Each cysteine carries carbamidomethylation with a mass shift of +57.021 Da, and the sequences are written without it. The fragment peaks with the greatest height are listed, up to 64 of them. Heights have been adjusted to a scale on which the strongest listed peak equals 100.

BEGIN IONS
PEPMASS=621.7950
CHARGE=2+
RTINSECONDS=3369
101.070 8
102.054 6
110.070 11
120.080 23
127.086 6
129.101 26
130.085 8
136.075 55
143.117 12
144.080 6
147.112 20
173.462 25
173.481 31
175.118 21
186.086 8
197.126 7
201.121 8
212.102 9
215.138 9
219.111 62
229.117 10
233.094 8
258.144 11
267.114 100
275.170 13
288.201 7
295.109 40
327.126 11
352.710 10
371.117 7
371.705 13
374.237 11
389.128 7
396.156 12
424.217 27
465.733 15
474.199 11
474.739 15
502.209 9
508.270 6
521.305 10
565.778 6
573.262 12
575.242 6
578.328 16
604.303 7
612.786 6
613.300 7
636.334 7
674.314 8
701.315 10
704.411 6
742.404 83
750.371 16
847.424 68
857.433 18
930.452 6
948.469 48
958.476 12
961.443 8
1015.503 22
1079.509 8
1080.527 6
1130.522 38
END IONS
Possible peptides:
#1 YMTPNDFVQK (0.99)
Modified residues: none
Molecular formula: C56H83N13O17S
Monoisotopic mass: 1241.5751 Da
Precursor neutral mass: 1241.575 Da
Stretches of unproven order: none
Ion assignments: {"a2": 267.11, "y7": 847.42, "imm. Y": 136.08, "y8": 948.47, "b2": 295.11, "y7^2": 424.22, "y1-18": 129.10, "imm. F": 120.08, "y1": 147.11, "y6": 750.37, "y8^2": 474.74, "y8-18^2": 465.73, "y2": 275.17, "b3": 396.16, "int. PNDFV": 573.26, "y3": 374.24, "int. PND": 327.13, "y2-17": 258.14, "y4": 521.31, "int. PN": 212.10, "y1-17": 130.09, "y9": 1079.51, "int. MT": 233.09, "imm. Q": 101.07, "y5": 636.33, "prec-18^2": 612.79, "y8-18": 930.45}

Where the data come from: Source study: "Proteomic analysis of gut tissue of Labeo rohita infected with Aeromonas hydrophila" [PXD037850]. The sample originates from Labeo rohita. The sample: material: intestine tissue; treatment: vehicle (PBS injection); time: 48 hours post infection. enzyme=trypsin. The fragmentation method was HCD, and the measurements were made on Orbitrap Fusion.